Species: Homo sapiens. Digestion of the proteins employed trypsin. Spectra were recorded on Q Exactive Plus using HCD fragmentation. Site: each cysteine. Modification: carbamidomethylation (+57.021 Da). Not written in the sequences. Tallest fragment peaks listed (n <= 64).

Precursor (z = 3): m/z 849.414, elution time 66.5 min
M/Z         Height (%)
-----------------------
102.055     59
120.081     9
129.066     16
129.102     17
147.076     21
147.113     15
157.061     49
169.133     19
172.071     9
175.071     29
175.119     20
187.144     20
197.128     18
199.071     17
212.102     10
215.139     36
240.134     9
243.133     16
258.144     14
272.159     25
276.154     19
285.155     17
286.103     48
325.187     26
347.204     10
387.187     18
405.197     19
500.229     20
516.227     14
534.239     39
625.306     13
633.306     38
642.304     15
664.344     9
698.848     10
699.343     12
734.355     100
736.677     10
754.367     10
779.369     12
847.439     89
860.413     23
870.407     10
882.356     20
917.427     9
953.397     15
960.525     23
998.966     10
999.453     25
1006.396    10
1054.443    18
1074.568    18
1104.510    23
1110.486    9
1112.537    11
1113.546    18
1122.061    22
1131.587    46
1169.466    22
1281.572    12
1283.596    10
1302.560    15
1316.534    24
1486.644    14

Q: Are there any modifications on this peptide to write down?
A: No modification to report.

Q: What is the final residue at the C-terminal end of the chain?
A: K (lysine).

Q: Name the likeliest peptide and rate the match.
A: SSEPVQYHSSAELGNLLTVEEEK
Match confidence: 0.99

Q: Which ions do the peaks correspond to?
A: 734.355: y6 | 847.439: y7 | 102.055: E immonium | 157.061: b2-H2O | 286.103: b3-H2O | 1131.587: y10 | 534.239: y4 | 633.306: y5 | 215.139: int LT | 175.071: b2 | 325.187: int PVQ | 960.525: y8 | 1122.061: y20++ | 147.076: a2 | 187.144: int LT-CO | 500.229: b5 | 276.154: y2 | 405.197: y3 | 169.133: int PV-CO | 1074.568: y9 | 387.187: y3-H2O | 1113.546: y20-NH3++ | 197.128: int PV | 129.102: y1-H2O | 285.155: int LGN | 243.133: int EL | 147.113: y1 | 1302.560: b12 | 516.227: y4-H2O | 258.144: y2-H2O | 625.306: int PVQYH | 172.071: int GN

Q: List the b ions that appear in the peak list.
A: b2, b5 and b12.

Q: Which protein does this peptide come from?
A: Ral GTPase-activating protein subunit alpha-2 (RALGAPA2, Q2PPJ7), residues 1341 to 1363.

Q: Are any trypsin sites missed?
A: Zero missed sites.

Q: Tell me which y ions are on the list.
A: y1, y2, y3, y4, y5, y6, y7, y8, y9, y10 and y20.